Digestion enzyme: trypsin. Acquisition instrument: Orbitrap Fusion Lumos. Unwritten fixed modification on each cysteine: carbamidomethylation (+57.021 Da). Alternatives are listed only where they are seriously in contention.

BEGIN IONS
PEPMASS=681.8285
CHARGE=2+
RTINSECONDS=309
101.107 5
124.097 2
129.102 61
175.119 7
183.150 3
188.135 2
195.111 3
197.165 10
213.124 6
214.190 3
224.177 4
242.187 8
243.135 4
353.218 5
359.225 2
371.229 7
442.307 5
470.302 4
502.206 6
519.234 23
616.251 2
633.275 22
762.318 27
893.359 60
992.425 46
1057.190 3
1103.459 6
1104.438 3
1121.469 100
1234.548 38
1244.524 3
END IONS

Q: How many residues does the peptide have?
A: A total of 11 residues.

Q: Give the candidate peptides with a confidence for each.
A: KIEVMENPSCR
Confidence in the match: high

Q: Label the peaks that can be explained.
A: 101.107: a(1), 175.119: y(1), 214.190: a(2), 224.177: b(2)-18, 242.187: b(2), 243.135: int. IE, 353.218: b(3)-18, 371.229: b(3), 502.206: y(4)-17, 519.234: y(4), 616.251: y(5)-17, 633.275: y(5), 762.318: y(6), 893.359: y(7), 992.425: y(8), 1103.459: y(9)-18, 1104.438: y(9)-17, 1121.469: y(9), 1234.548: y(10)

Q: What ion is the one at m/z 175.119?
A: m/z 175.119, ion y(1), the last residue (R), charge 1+.